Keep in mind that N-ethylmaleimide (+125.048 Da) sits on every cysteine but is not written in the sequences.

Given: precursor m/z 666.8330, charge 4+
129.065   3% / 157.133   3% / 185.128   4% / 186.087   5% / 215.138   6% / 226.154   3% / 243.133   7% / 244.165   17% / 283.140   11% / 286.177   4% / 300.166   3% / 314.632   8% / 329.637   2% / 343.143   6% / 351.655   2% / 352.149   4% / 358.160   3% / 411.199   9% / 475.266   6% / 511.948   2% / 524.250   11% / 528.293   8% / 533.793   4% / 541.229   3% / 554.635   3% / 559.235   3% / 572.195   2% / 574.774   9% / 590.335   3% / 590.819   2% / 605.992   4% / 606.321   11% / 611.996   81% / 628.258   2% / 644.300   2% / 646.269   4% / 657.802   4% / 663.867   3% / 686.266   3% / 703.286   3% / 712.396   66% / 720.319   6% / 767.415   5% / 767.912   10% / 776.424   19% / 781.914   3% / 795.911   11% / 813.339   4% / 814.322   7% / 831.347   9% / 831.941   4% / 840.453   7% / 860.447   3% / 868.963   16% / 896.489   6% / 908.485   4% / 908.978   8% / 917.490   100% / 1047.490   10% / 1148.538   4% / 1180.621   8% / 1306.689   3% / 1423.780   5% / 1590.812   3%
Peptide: IEDSNSGQPGQQPFLAVRPDFHPK [99%]
Modified residues: none; Monoisotopic mass: 2663.3092 Da; Mass error: -2.4 ppm; Matched intensity: 77%; Bonds covered: 15 of 23
Assigned peaks:
  157.133 internal LA-28
  185.128 internal LA
  186.087 internal GQ
  215.138 a(2)
  226.154 y(2)-18
  243.133 b(2)
  244.165 y(2)
  283.140 internal GQP
  358.160 b(3)
  411.199 internal QPGQ
  475.266 y(12)(3+)
  528.293 y(4)
  533.793 y(9)(2+)
  541.229 b(5)-18
  559.235 b(5)
  590.335 y(10)(2+)
  611.996 y(16)(3+)
  628.258 b(6)-18
  646.269 b(6)
  663.867 y(11)(2+)
  686.266 b(7)-17
  703.286 b(7)
  712.396 y(12)(2+)
  767.415 y(13)-18(2+)
  767.912 y(13)-17(2+)
  776.424 y(13)(2+)
  813.339 b(8)-18
  814.322 b(8)-17
  831.347 b(8)
  831.941 y(14)-17(2+)
  840.453 y(14)(2+)
  860.447 y(15)-17(2+)
  868.963 y(15)(2+)
  908.485 y(16)-18(2+)
  908.978 y(16)-17(2+)
  917.490 y(16)(2+)
  1423.780 y(12)

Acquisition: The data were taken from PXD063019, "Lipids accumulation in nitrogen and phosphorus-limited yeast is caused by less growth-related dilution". The study covers Yarrowia lipolytica and Rhodotorula toruloides. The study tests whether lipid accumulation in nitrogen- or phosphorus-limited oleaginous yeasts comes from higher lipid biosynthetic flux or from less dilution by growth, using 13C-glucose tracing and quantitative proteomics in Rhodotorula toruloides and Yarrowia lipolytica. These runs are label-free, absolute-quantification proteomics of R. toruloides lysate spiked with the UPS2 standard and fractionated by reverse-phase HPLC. Enzymatic digestion was performed using trypsin. Fragmented using HCD.